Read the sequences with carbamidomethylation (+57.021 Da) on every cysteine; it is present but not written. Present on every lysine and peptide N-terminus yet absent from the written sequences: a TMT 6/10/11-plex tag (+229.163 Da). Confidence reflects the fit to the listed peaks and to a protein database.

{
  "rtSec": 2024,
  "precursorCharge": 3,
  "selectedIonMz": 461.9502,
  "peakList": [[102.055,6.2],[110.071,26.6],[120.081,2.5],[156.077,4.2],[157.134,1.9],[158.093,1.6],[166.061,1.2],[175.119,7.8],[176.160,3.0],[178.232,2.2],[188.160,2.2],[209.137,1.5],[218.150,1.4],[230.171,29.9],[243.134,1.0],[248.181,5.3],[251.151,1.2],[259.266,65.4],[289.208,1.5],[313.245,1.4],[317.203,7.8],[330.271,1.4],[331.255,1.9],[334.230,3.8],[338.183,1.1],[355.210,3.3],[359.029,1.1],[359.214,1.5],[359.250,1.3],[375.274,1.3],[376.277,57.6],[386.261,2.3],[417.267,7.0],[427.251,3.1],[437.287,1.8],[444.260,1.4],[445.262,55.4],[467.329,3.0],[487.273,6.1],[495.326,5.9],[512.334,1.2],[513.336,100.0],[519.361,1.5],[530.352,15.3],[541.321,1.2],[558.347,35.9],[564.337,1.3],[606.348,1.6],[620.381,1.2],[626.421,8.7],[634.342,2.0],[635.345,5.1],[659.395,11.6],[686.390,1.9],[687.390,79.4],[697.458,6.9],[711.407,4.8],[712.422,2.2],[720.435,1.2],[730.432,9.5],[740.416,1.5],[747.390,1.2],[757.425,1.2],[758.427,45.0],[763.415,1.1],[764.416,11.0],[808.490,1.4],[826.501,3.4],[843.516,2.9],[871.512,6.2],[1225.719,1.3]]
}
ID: SQIEAIHK
ID confidence: firm, 99%
Could also be: none in contention
Modifications: only the fixed ones
Formula: C56[13C]8H108N14[15N]2O17
Calculated monoisotopic mass: 1382.8287 Da
Precursor mass error: +0.0 ppm
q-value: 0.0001
From protein: Putative cysteine ligase BshC (bshC, P55342)
Protein positions: 431-438
Measured neutral mass: 1382.829 Da
Residues the ladder does not order: none
Fragment matches:
| m/z | ion |
|---|---|
| 513.34 | y2 |
| 687.39 | b4 |
| 376.28 | y1 |
| 445.26 | b2 |
| 758.43 | b5 |
| 558.35 | b3 |
| 230.17 | whole tag |
| 110.07 | Imm-H |
| 530.35 | a3 |
| 659.40 | a4 |
| 730.43 | a5 |
| 626.42 | y3 |
| 317.20 | b1 |
| 417.27 | a2 |
| 697.46 | y4 |
| 102.06 | Imm-E |
| 871.51 | b6 |
| 495.33 | y2-H2O |
| 826.50 | y5 |
| 427.25 | b2-H2O |
| 843.52 | a6 |
| 289.21 | a1 |
| 740.42 | b5-H2O |
| 808.49 | y5-H2O |
| 359.25 | y1-NH3 |
| 251.15 | internal-IH |
| 541.32 | b3-NH3 |
| 243.13 | internal-IE |

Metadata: This sample is of Bacillus subtilis PY79 origin. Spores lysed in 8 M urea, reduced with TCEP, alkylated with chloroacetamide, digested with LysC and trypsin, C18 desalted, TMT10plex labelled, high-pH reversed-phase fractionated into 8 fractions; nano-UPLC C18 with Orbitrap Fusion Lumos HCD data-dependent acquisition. Sample details: strain: PY79; material: mature spores; extract: high pH reversed-phase peptide fraction; fraction: 4. The peptides result from digestion with trypsin.